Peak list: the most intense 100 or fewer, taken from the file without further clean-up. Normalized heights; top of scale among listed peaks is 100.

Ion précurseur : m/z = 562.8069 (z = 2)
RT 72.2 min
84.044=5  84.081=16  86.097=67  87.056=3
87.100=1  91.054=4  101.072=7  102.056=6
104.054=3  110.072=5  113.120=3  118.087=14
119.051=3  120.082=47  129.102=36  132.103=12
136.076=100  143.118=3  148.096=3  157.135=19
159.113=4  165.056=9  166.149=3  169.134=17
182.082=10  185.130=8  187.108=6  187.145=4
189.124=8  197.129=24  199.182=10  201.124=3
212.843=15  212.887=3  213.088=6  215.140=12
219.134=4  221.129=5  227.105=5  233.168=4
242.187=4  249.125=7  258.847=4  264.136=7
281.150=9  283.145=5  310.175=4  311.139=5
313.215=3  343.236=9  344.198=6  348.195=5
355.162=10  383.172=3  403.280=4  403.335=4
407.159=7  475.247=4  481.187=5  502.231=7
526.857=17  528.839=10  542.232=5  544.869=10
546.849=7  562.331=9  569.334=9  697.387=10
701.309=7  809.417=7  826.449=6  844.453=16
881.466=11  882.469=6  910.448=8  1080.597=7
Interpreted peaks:
- imm(E-H2O), 84.044
- imm(K-NH3), 84.081
- imm(L/I), 86.097
- imm(L/I) M+1, 87.100
- imm(Q), 101.072
- imm(E), 102.056
- y1, 118.087
- imm(F), 120.082
- imm(Y), 136.076
- b2, 242.187
- y2, 281.150
- b3, 343.236
- internal PEQ, 355.162
- internal PEQF, 502.231
- b5, 569.334
- b6, 697.387
- b7-H2O, 826.449
- b7, 844.453
Interpretation: KLTPEQFYV
P(correct): 0.99
Modified residues: none
Formula: C54H81N11O15
Monoisotopic mass: 1123.5914 Da
Share of listed intensity explained: 44%
Cleavages seen: 6 of 8
Protein match: Methionine-R-sulfoxide reductase B2, mitochondrial (MSRB2, Q9Y3D2)
Protein positions: 57-65
Protein's organism: Homo sapiens
Residues whose order the peaks leave open: K1-L2, P4-E5

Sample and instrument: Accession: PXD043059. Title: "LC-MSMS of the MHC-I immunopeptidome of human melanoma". This sample is of Homo sapiens origin. Experimental condition: extract: MHC class I immunoprecipitated peptides. No protease step here; the peptides were measured undigested. Analysis was carried out on orbitrap.